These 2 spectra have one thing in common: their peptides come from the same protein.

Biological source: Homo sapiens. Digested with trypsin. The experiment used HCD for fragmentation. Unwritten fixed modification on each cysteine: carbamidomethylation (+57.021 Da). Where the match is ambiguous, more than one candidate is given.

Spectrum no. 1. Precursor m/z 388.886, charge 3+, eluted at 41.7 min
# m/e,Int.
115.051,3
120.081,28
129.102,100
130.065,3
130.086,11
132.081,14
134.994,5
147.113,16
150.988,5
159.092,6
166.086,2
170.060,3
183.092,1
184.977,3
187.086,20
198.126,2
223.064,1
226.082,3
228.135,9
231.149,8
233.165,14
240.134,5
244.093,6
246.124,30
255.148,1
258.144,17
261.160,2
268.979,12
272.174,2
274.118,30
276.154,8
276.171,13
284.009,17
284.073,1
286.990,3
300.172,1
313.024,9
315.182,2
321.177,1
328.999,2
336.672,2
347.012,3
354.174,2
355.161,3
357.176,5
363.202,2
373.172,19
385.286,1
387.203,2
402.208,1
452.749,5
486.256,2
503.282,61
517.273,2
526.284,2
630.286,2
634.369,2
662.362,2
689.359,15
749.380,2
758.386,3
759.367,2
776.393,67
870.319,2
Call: LFKSWINEK, very strong, 99%
Interpreted peaks:
147.113  y1
276.154  y2
503.282  y4
689.359  y5
776.393  y6
452.749  y7(2+)
526.284  y8(2+)
261.160  b2
662.362  b5
129.102  y1-H2O
130.086  y1-NH3
258.144  y2-H2O
373.172  y3-NH3
187.086  y3-NH3(2+)
486.256  y4-NH3
336.672  y5-NH3(2+)
758.386  y6-H2O
759.367  y6-NH3
517.273  y8-H2O(2+)
233.165  a2
634.369  a5
226.082  internal-NE-H2O
228.135  internal-IN
244.093  internal-NE
246.124  internal-SW-CO
272.174  internal-WI-CO
274.118  internal-SW
276.171  internal-FK
300.172  internal-WI
357.176  internal-INE
363.202  internal-FKS
387.203  internal-SWI
120.081  imm. F
159.092  imm. W

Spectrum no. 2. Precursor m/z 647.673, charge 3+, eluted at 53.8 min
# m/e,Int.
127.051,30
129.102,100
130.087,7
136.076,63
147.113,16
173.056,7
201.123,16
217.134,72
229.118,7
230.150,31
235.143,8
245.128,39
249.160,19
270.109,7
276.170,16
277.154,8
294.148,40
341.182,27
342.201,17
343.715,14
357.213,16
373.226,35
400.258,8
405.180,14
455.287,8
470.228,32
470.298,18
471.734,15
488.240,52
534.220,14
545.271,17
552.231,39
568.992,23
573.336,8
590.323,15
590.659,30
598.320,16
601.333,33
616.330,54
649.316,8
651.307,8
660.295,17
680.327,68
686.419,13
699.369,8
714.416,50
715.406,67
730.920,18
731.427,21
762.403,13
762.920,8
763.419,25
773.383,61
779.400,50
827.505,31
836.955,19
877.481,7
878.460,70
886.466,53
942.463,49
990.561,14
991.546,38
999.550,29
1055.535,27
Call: GDPFKDIILYVKEEM[Oxidation]K, very strong, 99%
Interpreted peaks:
147.113  y1
294.148  y2
552.231  y4
680.327  y5
779.400  y6
942.463  y7
471.734  y7(2+)
1055.535  y8
762.920  y12(2+)
590.323  y14(3+)
173.056  b2
270.109  b3
545.271  b5
660.295  b6
773.383  b7
886.466  b8
999.550  b9
129.102  y1-H2O
130.087  y1-NH3
230.150  y2-CH4SO
405.180  y3-H2O
534.220  y4-H2O
616.330  y5-CH4SO
878.460  y7-CH4SO
991.546  y8-CH4SO
730.920  y12-CH4SO(2+)
342.201  internal-DII
357.213  internal-KDI
373.226  internal-PFK
455.287  internal-DIIL
470.298  internal-KDII
601.333  internal-PFKDI
714.416  internal-PFKDII
136.076  imm. Y
590.659  y14(3+) isotope
731.427  y12-CH4SO(2+) isotope

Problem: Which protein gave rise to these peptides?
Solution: eIF5-mimic protein 2 (BZW1, Q7L1Q6).

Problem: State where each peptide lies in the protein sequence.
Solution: LFKSWINEK (189-197), GDPFKDIILYVKEEMK (268-283).

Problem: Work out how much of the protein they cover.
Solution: 6% of the protein: 25 of 419 residues.